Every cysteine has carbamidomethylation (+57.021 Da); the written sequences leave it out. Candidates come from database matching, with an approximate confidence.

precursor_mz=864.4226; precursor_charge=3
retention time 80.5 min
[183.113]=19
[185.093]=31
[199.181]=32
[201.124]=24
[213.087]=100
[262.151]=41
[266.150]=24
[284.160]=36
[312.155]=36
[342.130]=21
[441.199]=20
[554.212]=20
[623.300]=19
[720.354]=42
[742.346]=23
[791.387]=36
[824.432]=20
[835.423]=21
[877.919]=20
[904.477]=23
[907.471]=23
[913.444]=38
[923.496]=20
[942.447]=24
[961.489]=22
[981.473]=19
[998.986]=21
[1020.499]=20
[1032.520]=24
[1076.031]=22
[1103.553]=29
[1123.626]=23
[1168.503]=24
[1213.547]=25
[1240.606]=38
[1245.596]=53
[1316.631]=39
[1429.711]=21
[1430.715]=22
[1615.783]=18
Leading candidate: (+26)-EGVEPIMGHWLAPEDLATELDSR
P(correct): 90%
Competing matches: none
Intensity explained: 51% | Cleavages seen: 11 of 22 | Residues whose order the peaks leave open: E1-G2, P5-H9, P13-D15, T18-D21, S22-R23
Marked peaks:
a2: 185.093
b2: 213.087
y2: 262.151
a3: 284.160
b3: 312.155
PED internal: 342.130
b4: 441.199
y11++: 623.300
y6: 720.354
y7: 791.387
y8: 904.477
y19++: 1076.031
y11: 1245.596
y12: 1316.631
y13: 1429.711
y13 M+1: 1430.715
y14: 1615.783

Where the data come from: Enzymatic digestion was performed using trypsin. How were the ions fragmented? By HCD.